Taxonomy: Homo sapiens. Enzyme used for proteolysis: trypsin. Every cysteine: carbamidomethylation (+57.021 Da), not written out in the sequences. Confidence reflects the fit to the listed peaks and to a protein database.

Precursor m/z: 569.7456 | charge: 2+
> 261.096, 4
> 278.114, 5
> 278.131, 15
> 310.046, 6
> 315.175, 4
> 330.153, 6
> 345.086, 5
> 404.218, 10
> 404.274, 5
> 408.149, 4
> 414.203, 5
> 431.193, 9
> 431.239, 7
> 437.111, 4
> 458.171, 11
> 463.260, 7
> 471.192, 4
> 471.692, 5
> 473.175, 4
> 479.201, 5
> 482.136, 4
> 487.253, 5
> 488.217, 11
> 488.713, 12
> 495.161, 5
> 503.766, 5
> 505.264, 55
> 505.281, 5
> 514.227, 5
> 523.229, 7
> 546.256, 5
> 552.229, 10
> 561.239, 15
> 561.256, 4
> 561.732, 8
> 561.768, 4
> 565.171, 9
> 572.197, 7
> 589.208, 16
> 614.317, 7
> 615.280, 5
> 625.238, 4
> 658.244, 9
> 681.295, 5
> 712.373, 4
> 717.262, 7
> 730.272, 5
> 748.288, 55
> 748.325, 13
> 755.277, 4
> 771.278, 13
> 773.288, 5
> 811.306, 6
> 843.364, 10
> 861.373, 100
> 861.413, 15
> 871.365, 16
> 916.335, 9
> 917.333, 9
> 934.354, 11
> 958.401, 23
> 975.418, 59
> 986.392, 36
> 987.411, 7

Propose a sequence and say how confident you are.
{"YNLY[+79.9663]TAEGK": 0.99}

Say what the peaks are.
- y4+, 404.218
- y5+, 505.264
- y6+, 748.288
- y7+, 861.373
- y7++, 431.193
- y8+, 975.418
- y8++, 488.217
- b2+, 278.114
- y5-H2O+, 487.253
- y6-H2O+, 730.272
- y7-H2O+, 843.364
- y8-NH3+, 958.401
- y8-H2O++, 479.201
- b5-H2O+, 717.262
- b7-H2O+, 917.333
- p-NH3++, 561.239
- int(Y[+79.9663]T), 345.086
- int(LY[+79.9663]T), 458.171

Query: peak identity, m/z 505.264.
For m/z 505.264, the assignment is y5+: the last 5 residues (TAEGK), charge 1+.